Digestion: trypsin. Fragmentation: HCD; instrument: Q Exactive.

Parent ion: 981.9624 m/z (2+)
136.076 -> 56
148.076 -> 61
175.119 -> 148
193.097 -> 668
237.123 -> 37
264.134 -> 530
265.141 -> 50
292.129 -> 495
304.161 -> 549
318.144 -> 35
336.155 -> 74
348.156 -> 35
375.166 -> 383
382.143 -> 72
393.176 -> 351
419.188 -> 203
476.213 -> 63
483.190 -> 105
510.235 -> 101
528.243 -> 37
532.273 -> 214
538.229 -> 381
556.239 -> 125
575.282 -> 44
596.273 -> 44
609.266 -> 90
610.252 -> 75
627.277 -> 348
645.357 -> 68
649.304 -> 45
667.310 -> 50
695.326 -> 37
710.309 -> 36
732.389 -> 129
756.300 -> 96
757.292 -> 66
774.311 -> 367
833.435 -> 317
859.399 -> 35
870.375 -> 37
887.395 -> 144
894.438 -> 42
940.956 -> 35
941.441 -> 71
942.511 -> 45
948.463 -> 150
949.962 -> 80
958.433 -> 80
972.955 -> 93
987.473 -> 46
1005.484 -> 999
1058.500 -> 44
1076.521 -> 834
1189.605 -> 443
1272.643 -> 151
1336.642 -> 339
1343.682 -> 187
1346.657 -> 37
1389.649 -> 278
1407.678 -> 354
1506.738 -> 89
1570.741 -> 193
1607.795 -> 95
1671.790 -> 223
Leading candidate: (cam)-YATYAM(ox)LAGDTSILDER
Reliability: low
Precursor neutral mass: 1961.910 Da
Peak labels:
- y9, 1005.484
- y10, 1076.521
- a1, 193.097
- y2, 304.161
- a2, 264.134
- b2, 292.129
- y11, 1189.605
- b3-H2O, 375.166
- b4-H2O, 538.229
- b6, 774.311
- y13, 1407.678
- b3, 393.176
- b5, 627.277
- y12, 1336.642
- y7, 833.435
- y15, 1671.790
- y4, 532.273
- y3, 419.188
- y14, 1570.741
- y13-CH4SO, 1343.682
- y12-CH4SO, 1272.643
- y8, 948.463
- y1, 175.119
- b7, 887.395
- y6, 732.389
- b4, 556.239
- internal TYAM(ox), 483.190
- b6-H2O, 756.300
- y15-CH4SO, 1607.795
- precursor-H2O++, 972.955
- b5-H2O, 609.266
- y14-CH4SO, 1506.738
- precursor-CH4SO++, 949.962
- b8, 958.433
- internal ATY, 336.155
- internal YAM(ox), 382.143
- y5, 645.357
- immonium Y, 136.076
- y9-H2O, 987.473
- b8-CH4SO, 894.438
- a4, 528.243
- b6-CH4SO, 710.309
- internal ATY-H2O, 318.144
- a7, 859.399